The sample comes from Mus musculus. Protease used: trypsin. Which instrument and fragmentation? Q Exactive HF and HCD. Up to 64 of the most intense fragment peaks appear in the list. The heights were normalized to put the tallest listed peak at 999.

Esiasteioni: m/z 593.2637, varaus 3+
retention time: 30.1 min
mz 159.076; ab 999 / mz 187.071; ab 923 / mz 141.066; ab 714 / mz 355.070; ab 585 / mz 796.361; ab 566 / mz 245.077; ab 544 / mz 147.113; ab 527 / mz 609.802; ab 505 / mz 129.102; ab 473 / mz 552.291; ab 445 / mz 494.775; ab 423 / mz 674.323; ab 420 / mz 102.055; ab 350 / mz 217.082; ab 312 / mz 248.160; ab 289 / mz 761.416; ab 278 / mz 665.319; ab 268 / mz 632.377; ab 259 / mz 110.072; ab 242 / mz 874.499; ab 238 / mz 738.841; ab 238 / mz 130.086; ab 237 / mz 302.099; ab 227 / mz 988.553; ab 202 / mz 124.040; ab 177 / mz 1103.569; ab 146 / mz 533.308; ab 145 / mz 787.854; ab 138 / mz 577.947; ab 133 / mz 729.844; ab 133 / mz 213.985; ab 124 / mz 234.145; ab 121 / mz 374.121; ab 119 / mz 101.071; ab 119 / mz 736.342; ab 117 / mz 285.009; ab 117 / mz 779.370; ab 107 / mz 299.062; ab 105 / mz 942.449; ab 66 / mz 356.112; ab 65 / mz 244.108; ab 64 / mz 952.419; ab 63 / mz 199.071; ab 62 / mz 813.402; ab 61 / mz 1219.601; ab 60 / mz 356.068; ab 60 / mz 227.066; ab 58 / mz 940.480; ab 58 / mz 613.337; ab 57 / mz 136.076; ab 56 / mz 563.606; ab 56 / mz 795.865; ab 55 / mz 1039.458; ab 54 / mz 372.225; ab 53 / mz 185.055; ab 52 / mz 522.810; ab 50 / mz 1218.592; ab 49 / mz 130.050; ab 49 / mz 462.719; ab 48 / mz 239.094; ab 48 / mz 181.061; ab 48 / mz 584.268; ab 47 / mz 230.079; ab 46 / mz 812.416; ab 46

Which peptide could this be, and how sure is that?
GEDEEDN[Deamidated]NLEVRETK [0.98]

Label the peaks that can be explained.
y1 = 147.113, y2 = 248.160, y4 = 533.308, y5 = 632.377, y6 = 761.416, y7 = 874.499, y8(2+) = 494.775, y9 = 1103.569, y9(2+) = 552.291, y10 = 1218.592, y10(2+) = 609.802, y11(2+) = 674.323, y12(2+) = 738.841, y13(2+) = 796.361, b2 = 187.071, b3 = 302.099, y1-H2O = 129.102, y1-NH3 = 130.086, y11-H2O(2+) = 665.319, y12-H2O(2+) = 729.844, a2 = 159.076, int. ED-CO = 217.082, int. ED-H2O = 227.066, int. N[Deamidated]N = 230.079, int. ED = 245.077, int. EDE-H2O = 356.112, int. EDE = 374.121, imm. E = 102.055, y10 iso1 = 1219.601

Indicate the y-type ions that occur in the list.
y1, y2, y4, y5, y6, y7, y8, y9, y10, y11, y12 and y13.

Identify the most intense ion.
The peak at m/z 159.076 belongs to a2, i.e. the first 2 residues (GE), charge 1+, minus CO.

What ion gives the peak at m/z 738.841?
m/z 738.841 is due to y12(2+), that is, the last 12 residues (EEDNNLEVRETK), charge 2+.